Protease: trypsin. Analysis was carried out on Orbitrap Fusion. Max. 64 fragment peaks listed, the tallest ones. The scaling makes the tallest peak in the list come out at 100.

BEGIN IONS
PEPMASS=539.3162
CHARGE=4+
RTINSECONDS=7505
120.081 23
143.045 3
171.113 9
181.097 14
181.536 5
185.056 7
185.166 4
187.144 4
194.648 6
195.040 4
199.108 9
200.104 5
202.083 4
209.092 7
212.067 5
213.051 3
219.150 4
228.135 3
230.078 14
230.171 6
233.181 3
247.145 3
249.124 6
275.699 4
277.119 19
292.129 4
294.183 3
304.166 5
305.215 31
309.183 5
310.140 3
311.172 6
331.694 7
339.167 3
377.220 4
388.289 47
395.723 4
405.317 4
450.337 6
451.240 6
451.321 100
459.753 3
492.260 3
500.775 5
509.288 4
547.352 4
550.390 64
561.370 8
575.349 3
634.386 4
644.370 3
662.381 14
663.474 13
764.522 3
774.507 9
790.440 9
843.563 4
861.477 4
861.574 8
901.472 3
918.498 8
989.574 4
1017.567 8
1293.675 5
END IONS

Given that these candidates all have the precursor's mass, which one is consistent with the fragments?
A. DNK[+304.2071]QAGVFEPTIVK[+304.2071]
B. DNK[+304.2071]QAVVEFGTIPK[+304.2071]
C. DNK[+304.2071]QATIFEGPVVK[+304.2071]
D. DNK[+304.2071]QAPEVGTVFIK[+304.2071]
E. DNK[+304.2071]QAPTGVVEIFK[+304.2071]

Option A, DNK[+304.2071]QAGVFEPTIVK[+304.2071].

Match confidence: almost certain, 99%
Fragment assignments: y(1)+ (451.321) | y(2)+ (550.390) | y(2)++ (275.699) | y(3)+ (663.474) | y(4)+ (764.522) | y(5)+ (861.574) | b(2)+ (230.078) | b(3)+ (662.381) | b(3)++ (331.694) | b(4)+ (790.440) | b(4)++ (395.723) | b(5)+ (861.477) | b(6)+ (918.498) | b(6)++ (459.753) | b(7)+ (1017.567) | b(7)++ (509.288) | b(9)+ (1293.675) | y(5)-H2O+ (843.563) | b(2)-H2O+ (212.067) | b(2)-NH3+ (213.051) | b(3)-H2O+ (644.370) | b(6)-NH3+ (901.472) | b(6)-NH3++ (451.240) | b(7)-NH3++ (500.775) | a(2)+ (202.083) | a(3)+ (634.386) | a(7)+ (989.574) | int. PT-CO (171.113) | int. PT-H2O (181.097) | int. PT (199.108) | int. QA (200.104) | int. VF-CO (219.150) | int. AGV (228.135) | int. VF (247.145) | int. FE-CO (249.124) | int. FE (277.119) | int. GVF (304.166) | int. NK[+304.2071] (547.352) | int. K[+304.2071]Q (561.370) | imm(F) (120.081) | tag ion (305.215)